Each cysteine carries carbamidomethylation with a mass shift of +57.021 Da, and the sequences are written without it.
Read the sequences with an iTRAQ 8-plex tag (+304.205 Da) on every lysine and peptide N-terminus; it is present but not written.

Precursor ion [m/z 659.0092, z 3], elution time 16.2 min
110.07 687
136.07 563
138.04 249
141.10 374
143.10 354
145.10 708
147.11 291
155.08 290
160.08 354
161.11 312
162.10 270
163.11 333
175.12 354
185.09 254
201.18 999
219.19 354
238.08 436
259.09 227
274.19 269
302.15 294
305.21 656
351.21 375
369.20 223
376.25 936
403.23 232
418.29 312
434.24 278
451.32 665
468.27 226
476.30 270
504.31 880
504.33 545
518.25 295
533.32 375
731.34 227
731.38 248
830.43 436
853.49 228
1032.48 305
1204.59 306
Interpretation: AQPGLTASDVNVDEVR (99%)
PTMs: only the fixed ones
Calculated mass: 1974.0325 Da
Explained intensity: 28%
Cleavages seen: 10 of 15
Neutral mass: 1974.006 Da
Fragment matches:
110.07 687 unknown
136.07 563 unknown
138.04 249 unknown
141.10 374 unknown
143.10 354 unknown
145.10 708 unknown
147.11 291 unknown
155.08 290 unknown
160.08 354 unknown
161.11 312 unknown
162.10 270 unknown
163.11 333 unknown
175.12 354 y1
185.09 254 unknown
201.18 999 unknown
219.19 354 unknown
238.08 436 unknown
259.09 227 unknown
274.19 269 y2
302.15 294 unknown
305.21 656 unknown
351.21 375 unknown
369.20 223 unknown
376.25 936 b1
403.23 232 y3
418.29 312 unknown
434.24 278 unknown
451.32 665 unknown
468.27 226 unknown
476.30 270 a2
504.31 880 b2
504.33 545 unknown
518.25 295 y4
533.32 375 unknown
731.34 227 unknown
731.38 248 y6
830.43 436 y7
853.49 228 unknown
1032.48 305 y9
1204.59 306 y11

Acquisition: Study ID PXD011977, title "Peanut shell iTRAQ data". Source species: Arachis hypogaea. Sample details: run type: fraction series; material: shell; extract: high-pH reversed-phase peptide fraction; itraq channels: mixed treatment conditions. The protease here was trypsin. Mass spectrometer used: TripleTOF 5600.